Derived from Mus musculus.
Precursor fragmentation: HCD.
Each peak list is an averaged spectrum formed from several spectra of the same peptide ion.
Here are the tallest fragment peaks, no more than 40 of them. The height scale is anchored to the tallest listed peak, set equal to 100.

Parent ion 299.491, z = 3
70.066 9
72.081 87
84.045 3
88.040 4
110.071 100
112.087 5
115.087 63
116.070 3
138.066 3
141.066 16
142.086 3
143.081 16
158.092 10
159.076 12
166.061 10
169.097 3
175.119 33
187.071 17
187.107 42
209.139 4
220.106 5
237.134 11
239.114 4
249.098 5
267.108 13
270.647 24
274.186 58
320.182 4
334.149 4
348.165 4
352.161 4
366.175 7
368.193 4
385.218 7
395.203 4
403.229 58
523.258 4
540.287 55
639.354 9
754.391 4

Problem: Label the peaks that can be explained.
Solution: {"175.119": "y1", "274.186": "y2", "403.229": "y3", "540.287": "y4", "270.647": "y4²⁺", "639.354": "y5", "320.182": "y5²⁺", "143.081": "b2", "158.092": "y1-NH3", "385.218": "y3-H2O", "523.258": "y4-NH3", "115.087": "a2", "159.076": "internal AD-CO", "187.071": "internal AD", "209.139": "internal VH-CO", "237.134": "internal VH", "239.114": "internal HE-CO", "249.098": "internal HE-H2O", "267.108": "internal HE", "348.165": "internal VHE-H2O", "352.161": "internal DVH", "366.175": "internal VHE", "72.081": "imm V", "84.045": "imm E-H2O", "88.040": "imm D", "110.071": "imm H", "112.087": "imm R-NH3"}

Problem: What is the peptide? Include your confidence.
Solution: AADVHEVR
Match probability: 99%